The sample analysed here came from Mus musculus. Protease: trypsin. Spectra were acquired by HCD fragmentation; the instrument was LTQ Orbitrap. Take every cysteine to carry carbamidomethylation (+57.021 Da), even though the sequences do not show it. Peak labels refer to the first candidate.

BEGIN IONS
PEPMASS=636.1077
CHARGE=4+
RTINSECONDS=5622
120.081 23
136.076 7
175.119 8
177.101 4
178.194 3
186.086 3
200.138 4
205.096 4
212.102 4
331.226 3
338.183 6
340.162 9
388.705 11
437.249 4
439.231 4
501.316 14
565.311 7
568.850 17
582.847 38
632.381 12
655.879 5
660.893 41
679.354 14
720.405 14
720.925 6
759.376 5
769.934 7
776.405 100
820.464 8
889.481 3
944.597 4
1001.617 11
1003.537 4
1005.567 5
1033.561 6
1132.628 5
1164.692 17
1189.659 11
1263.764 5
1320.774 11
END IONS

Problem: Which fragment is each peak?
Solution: y6 at 776.405, b12 2+ at 660.893, b10 2+ at 582.847, immonium F at 120.081, b10 at 1164.692, b9 2+ at 501.316, y5 at 679.354, b11 2+ at 632.381, b12 at 1320.774, b9 at 1001.617, y6 2+ at 388.705, int. PNQ at 340.162, y1 at 175.119, b14 2+ at 769.934, y4 at 565.311, immonium Y at 136.076, y2 at 338.183, b11 at 1263.764, y6-NH3 at 759.376, int. PN at 212.102, b8 at 944.597, int. GF at 205.096, y3 at 437.249, y8 at 1003.537, int. NLPN at 439.231, int. GF-CO at 177.101, int. AN at 186.086, b3 at 331.226, y7 at 889.481

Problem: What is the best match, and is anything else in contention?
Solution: [+32.0564]-VAQPK[+32.0564]NLEGYVGFANLPNQVYR
How sure: 90%
Could also be: n/a

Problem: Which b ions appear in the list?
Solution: b3, b8, b9, b10, b11, b12 and b14.

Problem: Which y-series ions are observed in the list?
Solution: y1, y2, y3, y4, y5, y6, y7 and y8.

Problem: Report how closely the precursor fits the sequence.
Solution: Calculation gives m/z 636.1071, hence an error of +1.0 ppm.

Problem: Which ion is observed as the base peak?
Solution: The signal at m/z 776.405 corresponds to y6, namely the last 6 residues (PNQVYR), charge 1+.